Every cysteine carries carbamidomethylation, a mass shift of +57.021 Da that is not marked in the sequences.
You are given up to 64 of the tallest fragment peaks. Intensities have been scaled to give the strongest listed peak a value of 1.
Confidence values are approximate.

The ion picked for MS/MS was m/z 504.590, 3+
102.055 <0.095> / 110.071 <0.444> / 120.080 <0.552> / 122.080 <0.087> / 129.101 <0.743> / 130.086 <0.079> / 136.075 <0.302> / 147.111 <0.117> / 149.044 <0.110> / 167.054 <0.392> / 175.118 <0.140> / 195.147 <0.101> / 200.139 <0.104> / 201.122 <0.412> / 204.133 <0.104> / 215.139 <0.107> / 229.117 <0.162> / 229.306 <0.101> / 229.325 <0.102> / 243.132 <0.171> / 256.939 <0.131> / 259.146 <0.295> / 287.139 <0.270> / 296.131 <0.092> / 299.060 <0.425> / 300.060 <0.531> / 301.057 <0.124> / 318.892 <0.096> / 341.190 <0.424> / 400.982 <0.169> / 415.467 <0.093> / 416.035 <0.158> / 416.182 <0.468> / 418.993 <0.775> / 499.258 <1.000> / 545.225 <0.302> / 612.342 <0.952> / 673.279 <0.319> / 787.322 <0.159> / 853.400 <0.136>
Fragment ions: y1 = 147.111, y2 = 204.133, y3 = 341.190, y5 = 499.258, y6 = 612.342, b2 = 287.139, b3 = 416.182, b4 = 545.225, b5 = 673.279, b6 = 787.322, y1-H2O = 129.101, y1-NH3 = 130.086, a2 = 259.146, IS internal = 201.122, LE-CO internal = 215.139, LE internal = 243.132, SAH internal = 296.131, E immonium = 102.055, H immonium = 110.071
Best hit: [+26.0157]-M[+15.9949]LEEQNLISAHGK (90%)
Mods: an acetaldehyde adduct on the N-terminus and oxidation on M1; Calculated mass: 1510.7450 Da; Explained intensity: 58%; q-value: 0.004; Protein match: Cyclic AMP receptor protein (VC_2614, Q9KNW6); Organism: Vibrio cholerae; Precursor neutral mass: 1510.748 Da

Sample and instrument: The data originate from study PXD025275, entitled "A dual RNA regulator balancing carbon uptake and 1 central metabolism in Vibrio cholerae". This sample is of Vibrio cholerae O1 biovar El Tor str. N16961 origin. Anti-FLAG co-immunoprecipitation from mid-log LB cultures; SP3 cleanup, reduction, alkylation, trypsin digestion; nanoLC on Acclaim PepMap C18 (50 cm) coupled to Q Exactive Plus; Proteome Discoverer SequestHT search. Peptides were generated by digestion with trypsin. The fragmentation method was HCD, and the measurements were made on Q Exactive Plus.